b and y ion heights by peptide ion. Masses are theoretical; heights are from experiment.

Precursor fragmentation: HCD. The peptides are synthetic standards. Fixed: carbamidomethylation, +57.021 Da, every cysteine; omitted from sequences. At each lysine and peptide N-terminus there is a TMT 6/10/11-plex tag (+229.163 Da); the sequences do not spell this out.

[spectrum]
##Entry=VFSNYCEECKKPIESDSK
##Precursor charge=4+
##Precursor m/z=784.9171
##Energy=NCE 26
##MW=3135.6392
n | Mass | I | Annotation
---: | ---: | ---: | ---:
1 | 711.707 | 100 | b11+++
2 | 892.120 | 95 | b16+++
3 | 824.767 | 76 | b14+++
4 | 463.308 | 64 | y2
5 | 936.810 | 63 | y17+++
6 | 627.036 | 42 | y10+++
7 | 1004.546 | 41 | y7
8 | 670.050 | 37 | y11+++
9 | 665.367 | 36 | y4
10 | 329.239 | 31 | b1
11 | 794.409 | 22 | y5
12 | 888.428 | 19 | b10++
13 | 681.406 | 16 | y8++
14 | 887.787 | 15 | y16+++
15 | 766.408 | 13 | y13+++
16 | 677.382 | 12 | b4
17 | 853.778 | 12 | b15+++
18 | 820.762 | 11 | y14+++
19 | 713.064 | 10 | y12+++
20 | 376.276 | 9 | y1
21 | 1067.057 | 8 | b11++
22 | 476.307 | 7 | b2
23 | 502.777 | 7 | y7++
24 | 578.335 | 7 | y3
25 | 940.050 | 7 | y10++
26 | 1129.519 | 7 | b7
27 | 573.692 | 6 | y9+++
28 | 744.058 | 6 | b12+++
29 | 840.445 | 6 | b5
30 | 858.776 | 6 | y15+++
31 | 921.131 | 6 | b17+++
32 | 1258.561 | 6 | b8
33 | 563.339 | 3 | b3

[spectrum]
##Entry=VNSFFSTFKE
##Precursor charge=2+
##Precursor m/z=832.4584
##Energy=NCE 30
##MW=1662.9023
n | Mass | I | Annotation
---: | ---: | ---: | ---:
1 | 824.450 | 100 | b5
2 | 329.239 | 77 | b1
3 | 758.932 | 50 | b9++
4 | 840.466 | 31 | y5
5 | 443.282 | 30 | b2
6 | 677.382 | 30 | b4
7 | 505.318 | 27 | y2
8 | 987.535 | 25 | y6
9 | 530.314 | 24 | b3
10 | 1335.678 | 19 | y9
11 | 652.387 | 17 | y3
12 | 753.434 | 16 | y4
13 | 911.482 | 10 | b6
14 | 1134.603 | 8 | y7
15 | 1221.635 | 8 | y8
16 | 1012.530 | 7 | b7
17 | 1159.599 | 5 | b8

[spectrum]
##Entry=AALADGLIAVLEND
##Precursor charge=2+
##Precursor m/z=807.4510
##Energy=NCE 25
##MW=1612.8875
n | Mass | I | Annotation
---: | ---: | ---: | ---:
1 | 1124.688 | 100 | b10
2 | 1025.619 | 96 | b9
3 | 841.498 | 71 | b7
4 | 248.088 | 69 | y2
5 | 954.582 | 69 | b8
6 | 490.214 | 44 | y4
7 | 1237.772 | 29 | b11
8 | 377.130 | 25 | y3
9 | 1366.814 | 23 | b12
10 | 671.393 | 17 | b5
11 | 660.320 | 13 | y6
12 | 728.414 | 13 | b6
13 | 556.366 | 12 | b4
14 | 589.283 | 12 | y5
15 | 485.328 | 10 | b3

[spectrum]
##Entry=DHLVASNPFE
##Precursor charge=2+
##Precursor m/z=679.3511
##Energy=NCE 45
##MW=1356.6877
n | Mass | I | Annotation
---: | ---: | ---: | ---:
1 | 482.256 | 100 | b2
2 | 595.340 | 48 | b3
3 | 345.197 | 42 | b1
4 | 295.129 | 16 | y2
5 | 694.409 | 16 | b4
6 | 383.226 | 7 | b5++
7 | 392.182 | 6 | y3
8 | 765.446 | 5 | b5
9 | 148.060 | 4 | y1
10 | 966.521 | 2 | b7
11 | 852.478 | 1 | b6

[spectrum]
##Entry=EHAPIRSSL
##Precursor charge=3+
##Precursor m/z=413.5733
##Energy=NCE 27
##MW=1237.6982
n | Mass | I | Annotation
---: | ---: | ---: | ---:
1 | 672.404 | 100 | y6
2 | 248.639 | 88 | b2++
3 | 496.272 | 70 | b2
4 | 336.706 | 63 | y6++
5 | 284.158 | 25 | b3++
6 | 567.309 | 23 | b3
7 | 359.213 | 14 | b1
8 | 575.351 | 13 | y5
9 | 462.267 | 7 | y4
10 | 743.441 | 7 | y7
11 | 372.224 | 6 | y7++
12 | 110.071 | 5 | Imm-H
13 | 554.309 | 4 | b8++
14 | 132.102 | 3 | y1
15 | 332.684 | 1 | b4++

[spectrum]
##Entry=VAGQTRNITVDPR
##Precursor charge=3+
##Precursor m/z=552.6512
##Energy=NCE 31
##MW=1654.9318
n | Mass | I | Annotation
---: | ---: | ---: | ---:
1 | 692.891 | 100 | b11++
2 | 272.172 | 96 | y2
3 | 175.119 | 6 | y1
4 | 329.239 | 2 | b1
5 | 585.843 | 1 | b9++
6 | 635.377 | 1 | b10++